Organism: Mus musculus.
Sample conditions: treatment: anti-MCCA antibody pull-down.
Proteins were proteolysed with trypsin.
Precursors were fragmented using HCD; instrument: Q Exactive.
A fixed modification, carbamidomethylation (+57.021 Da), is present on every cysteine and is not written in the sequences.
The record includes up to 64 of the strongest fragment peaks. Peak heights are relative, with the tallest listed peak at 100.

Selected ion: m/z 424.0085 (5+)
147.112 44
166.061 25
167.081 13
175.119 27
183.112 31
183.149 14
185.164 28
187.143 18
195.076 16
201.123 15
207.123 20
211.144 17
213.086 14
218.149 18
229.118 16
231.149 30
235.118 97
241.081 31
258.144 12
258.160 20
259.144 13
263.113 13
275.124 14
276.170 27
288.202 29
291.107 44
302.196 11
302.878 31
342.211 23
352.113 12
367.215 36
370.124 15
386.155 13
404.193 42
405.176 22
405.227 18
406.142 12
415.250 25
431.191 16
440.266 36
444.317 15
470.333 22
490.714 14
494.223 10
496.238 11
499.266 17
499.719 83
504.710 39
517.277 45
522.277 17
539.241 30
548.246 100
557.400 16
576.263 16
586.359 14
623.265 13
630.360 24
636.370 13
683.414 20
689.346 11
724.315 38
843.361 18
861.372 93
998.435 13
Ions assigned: 548.246 is y8++ | 861.372 is y6 | 499.719 is y7++ | 147.112 is y1 | 724.315 is y5 | 539.241 is y8-H2O++ | 276.170 is b2 | 405.176 is int(FQE) | 258.160 is b2-H2O | 843.361 is y6-H2O | 405.227 is b3-H2O | 431.191 is y6++ | 490.714 is y7-H2O++ | 998.435 is y7 | 259.144 is b2-NH3 | 623.265 is y4 | 258.144 is y2-H2O | 494.223 is y3
First choice: KFFQEEVIPHHTEW(diox)EK
Assignment confidence: probable, 90%
Formula: C98H138N24O29 | Error: -0.0 ppm | Share of listed intensity explained: 35% | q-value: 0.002 | Taxon: Mus musculus | Stretches of unproven order: K1-F2, F3-I8, W14-E15